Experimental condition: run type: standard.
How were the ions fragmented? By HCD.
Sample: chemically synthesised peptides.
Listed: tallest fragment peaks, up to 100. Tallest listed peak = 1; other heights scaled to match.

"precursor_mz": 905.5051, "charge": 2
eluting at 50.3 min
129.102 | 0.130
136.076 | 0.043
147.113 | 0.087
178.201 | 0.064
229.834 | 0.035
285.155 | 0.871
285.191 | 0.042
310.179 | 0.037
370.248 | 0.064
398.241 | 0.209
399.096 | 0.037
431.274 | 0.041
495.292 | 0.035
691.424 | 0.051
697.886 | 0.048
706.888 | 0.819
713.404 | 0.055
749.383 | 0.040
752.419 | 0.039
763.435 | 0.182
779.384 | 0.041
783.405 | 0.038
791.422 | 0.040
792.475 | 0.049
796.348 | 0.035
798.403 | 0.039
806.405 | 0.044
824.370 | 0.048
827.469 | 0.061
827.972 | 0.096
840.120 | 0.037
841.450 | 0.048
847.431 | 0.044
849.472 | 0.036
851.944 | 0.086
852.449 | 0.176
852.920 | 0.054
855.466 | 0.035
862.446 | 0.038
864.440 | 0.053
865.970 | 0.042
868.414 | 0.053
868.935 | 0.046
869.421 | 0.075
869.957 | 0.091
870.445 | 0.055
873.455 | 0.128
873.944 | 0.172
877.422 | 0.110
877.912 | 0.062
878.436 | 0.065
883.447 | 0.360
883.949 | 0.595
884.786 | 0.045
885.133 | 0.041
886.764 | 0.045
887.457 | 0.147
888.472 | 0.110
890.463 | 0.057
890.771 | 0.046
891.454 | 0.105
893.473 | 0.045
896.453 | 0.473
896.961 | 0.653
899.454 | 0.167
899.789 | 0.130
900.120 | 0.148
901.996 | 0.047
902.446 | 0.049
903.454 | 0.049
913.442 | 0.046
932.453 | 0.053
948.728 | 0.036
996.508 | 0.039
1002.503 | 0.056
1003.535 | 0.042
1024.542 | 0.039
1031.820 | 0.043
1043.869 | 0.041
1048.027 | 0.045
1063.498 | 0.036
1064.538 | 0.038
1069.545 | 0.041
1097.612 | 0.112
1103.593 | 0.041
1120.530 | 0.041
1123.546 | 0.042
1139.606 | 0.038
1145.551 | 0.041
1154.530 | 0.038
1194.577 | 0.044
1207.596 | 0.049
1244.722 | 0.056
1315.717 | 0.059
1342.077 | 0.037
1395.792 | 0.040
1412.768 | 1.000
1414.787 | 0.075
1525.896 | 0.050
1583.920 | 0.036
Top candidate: GVQIPAFGTFTFIRQK - near certain
Error: +1.1 ppm
Share of listed intensity explained: 38%
Cleavages seen: 9 of 15
Observed mass: 1808.996 Da
Fragment assignments: y12 (1412.77), b3 (285.16), y12²⁺ (706.89), b4 (398.24), y13²⁺ (763.44), a2 (129.10), y9 (1097.61), y14²⁺ 13C (827.97), y1 (147.11), a4 (370.25), y14²⁺ (827.47), y11 (1315.72), b7 (713.40), y5 (691.42), y6 (792.48), y12-H2O²⁺ (697.89), y3 (431.27), b8-H2O (752.42), b5 (495.29)